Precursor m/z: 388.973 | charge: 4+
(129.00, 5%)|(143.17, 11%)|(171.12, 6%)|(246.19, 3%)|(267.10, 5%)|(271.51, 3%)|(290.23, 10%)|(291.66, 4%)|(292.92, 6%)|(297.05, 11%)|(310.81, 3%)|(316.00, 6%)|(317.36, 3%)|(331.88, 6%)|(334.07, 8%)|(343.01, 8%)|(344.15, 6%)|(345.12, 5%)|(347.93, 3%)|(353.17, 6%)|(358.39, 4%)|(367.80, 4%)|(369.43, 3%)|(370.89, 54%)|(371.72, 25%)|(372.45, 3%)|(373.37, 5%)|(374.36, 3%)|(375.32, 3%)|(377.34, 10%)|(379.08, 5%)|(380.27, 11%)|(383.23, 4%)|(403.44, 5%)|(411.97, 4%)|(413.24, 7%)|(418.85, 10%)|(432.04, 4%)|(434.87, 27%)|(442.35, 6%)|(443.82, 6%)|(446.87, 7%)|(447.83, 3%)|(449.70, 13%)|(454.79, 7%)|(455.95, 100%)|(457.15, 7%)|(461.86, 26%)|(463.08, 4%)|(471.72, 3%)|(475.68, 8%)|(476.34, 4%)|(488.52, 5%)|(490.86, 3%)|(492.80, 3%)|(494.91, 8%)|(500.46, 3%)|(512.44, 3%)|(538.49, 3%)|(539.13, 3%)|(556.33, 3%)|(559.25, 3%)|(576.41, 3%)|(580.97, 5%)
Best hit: AVEKKEPSGGPKPTK, probability 0.90
Formula: C68H117N19O22
Calculated monoisotopic mass: 1551.8621 Da
Bond coverage: 4 of 14
Neutral mass: 1551.863 Da
Residues whose order the peaks leave open: A1-V2, P7-K15
Peaks accounted for: 143.17 -> a2, 171.12 -> b2, 290.23 -> y9 3+, 343.01 -> y7 2+ or b6 2+, 377.34 -> y8-H2O 2+, 418.85 -> y12 3+, 434.87 -> y9 2+, 461.86 -> y13 3+, 556.33 -> b5

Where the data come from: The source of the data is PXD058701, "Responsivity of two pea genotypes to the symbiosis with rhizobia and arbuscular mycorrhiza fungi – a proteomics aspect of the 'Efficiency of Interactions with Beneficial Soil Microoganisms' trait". The sample analysed here came from Lathyrus oleraceus. Enzyme: trypsin. Peptides were fragmented with CID and the spectra were recorded on LTQ Orbitrap. The fragment scans are low resolution (about ±0.5 m/z).